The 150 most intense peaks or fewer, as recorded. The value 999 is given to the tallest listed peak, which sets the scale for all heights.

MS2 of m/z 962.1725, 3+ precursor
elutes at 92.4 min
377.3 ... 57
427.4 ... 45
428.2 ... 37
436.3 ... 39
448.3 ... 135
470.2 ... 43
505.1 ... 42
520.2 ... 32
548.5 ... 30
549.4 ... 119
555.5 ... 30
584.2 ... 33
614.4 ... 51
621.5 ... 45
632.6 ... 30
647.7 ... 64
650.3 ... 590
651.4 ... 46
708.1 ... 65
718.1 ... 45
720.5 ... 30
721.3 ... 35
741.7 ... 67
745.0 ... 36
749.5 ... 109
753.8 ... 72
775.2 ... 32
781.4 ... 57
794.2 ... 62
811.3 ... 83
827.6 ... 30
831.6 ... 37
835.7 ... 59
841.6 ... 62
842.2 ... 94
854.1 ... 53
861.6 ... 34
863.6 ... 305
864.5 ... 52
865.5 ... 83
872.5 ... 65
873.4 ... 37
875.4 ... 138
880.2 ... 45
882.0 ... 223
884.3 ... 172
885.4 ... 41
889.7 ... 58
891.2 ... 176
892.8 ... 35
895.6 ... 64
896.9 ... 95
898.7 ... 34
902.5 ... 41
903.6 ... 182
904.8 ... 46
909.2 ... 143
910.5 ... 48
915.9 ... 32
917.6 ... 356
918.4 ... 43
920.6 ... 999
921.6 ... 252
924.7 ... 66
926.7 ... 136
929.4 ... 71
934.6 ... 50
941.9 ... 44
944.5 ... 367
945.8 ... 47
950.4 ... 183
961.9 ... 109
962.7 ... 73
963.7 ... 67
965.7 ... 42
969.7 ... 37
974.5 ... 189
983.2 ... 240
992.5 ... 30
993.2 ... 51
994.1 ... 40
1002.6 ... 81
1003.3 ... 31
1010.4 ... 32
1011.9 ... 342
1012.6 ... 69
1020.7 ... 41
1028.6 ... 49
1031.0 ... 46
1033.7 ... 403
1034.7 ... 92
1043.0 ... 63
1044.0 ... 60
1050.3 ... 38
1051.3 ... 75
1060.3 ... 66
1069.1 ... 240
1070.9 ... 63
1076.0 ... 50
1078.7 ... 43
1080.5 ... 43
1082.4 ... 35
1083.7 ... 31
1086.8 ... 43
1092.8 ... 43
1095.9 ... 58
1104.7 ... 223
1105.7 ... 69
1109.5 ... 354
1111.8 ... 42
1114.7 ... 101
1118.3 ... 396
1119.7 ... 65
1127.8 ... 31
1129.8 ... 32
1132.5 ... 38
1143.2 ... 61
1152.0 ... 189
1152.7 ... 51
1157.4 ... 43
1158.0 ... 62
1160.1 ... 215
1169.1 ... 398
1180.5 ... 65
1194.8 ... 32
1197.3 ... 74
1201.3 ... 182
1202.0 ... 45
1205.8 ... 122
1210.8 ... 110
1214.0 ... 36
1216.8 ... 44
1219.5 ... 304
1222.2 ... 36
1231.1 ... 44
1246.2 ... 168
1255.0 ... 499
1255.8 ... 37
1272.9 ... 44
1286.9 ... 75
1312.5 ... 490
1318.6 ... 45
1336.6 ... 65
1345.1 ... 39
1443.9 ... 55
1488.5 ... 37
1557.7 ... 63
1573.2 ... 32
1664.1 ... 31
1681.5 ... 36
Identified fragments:
377.3: y3
448.3: y4
549.4: y5
650.3: y6
651.4: y6 M+1
749.5: y7
863.6: y8
882.0: b16-H2O++
891.2: b16++
903.6: y9-NH3
904.8: y9-NH3 M+1
917.6: b17-H2O++ or a9
920.6: y9
921.6: y9 M+1
926.7: b17++
983.2: b18++
1002.6: b19-H2O++
1011.9: b19++
1033.7: y10
1034.7: y10 M+1
1104.7: y11
1105.7: y11 M+1
1118.3: b21++
1169.1: b22++
1201.3: y23-H2O++
1205.8: y12
1219.5: b23++
1255.0: b24++
1286.9: b12
1312.5: b25++
Proposed sequence: QTHVAPTPLVLEYVMTALGNVTTADSR [0.90]
Mods: none
Calculated mass: 2883.4800 Da
Precursor mass error: +5.4 ppm
Intensity explained: 49%
Bond coverage: 12 of 26
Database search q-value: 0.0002
Protein match: Kinetoplast ribosomal PPR-repeat containing protein 3 (TB927.1.1160, Q4GZA2)
Residues: 279-305
Observed mass: 2883.496 Da

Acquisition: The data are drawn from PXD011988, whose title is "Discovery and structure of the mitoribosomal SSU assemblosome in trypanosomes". Organism: Trypanosoma brucei brucei TREU927. Recorded for this sample: strain: TREU927; material: affinity-purified mitoribosomal small subunit assembly intermediate. Peptides were generated by digestion with trypsin. The instrument in this experiment was LTQ Orbitrap Elite. Fragments were measured at unit resolution, so match them within 0.5 m/z.